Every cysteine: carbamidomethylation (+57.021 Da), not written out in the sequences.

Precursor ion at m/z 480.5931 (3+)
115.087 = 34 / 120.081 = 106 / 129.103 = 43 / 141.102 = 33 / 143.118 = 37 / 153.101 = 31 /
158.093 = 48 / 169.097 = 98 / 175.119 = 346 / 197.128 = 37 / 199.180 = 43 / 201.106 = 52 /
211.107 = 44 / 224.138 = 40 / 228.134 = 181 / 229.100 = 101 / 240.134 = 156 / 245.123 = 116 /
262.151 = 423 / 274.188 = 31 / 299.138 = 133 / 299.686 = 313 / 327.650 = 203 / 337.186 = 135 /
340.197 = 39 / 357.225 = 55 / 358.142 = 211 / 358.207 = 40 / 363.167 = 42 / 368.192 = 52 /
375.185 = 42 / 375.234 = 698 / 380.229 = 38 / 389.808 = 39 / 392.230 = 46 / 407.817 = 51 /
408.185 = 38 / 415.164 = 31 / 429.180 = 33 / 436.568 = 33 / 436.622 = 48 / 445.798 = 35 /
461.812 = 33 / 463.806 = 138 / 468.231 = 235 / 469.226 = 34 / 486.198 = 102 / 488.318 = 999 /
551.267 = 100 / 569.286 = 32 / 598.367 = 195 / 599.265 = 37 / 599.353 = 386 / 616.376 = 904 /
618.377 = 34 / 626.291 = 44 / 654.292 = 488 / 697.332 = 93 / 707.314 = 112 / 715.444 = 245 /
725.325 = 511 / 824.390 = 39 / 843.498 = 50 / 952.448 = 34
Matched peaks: {"a2": 141.102, "y1-17": 158.093, "b2": 169.097, "y1": 175.119, "internal-PM-28": 201.106, "internal-VQ": 228.134, "internal-PM": 229.100, "b3": 240.134, "y2-17": 245.123, "y2": 262.151, "y5-18^2": 299.686, "b4": 337.186, "y3-18": 357.225, "internal-PME": 358.142, "y3-17": 358.207, "y3": 375.234, "internal-PMEG": 415.164, "internal-APME": 429.180, "b5": 468.231, "internal-PMEGA": 486.198, "y4": 488.318, "y5-18": 598.367, "y5-17": 599.353, "y5": 616.376, "a7": 626.291, "b7": 654.292, "a8": 697.332, "b8-18": 707.314, "y6": 715.444, "b8": 725.325, "b9": 824.390, "y8": 843.498, "b10": 952.448}
Assignment: PAAPMEGAVQLLSR
Probability correct: 99%
PTMs: none | Monoisotopic mass: 1438.7602 Da | Precursor mass error: -1.9 ppm | Bond coverage: 12 of 13 | Observed mass: 1438.757 Da

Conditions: Sample species: Homo sapiens. Digestion protease: trypsin. Precursors were fragmented using HCD.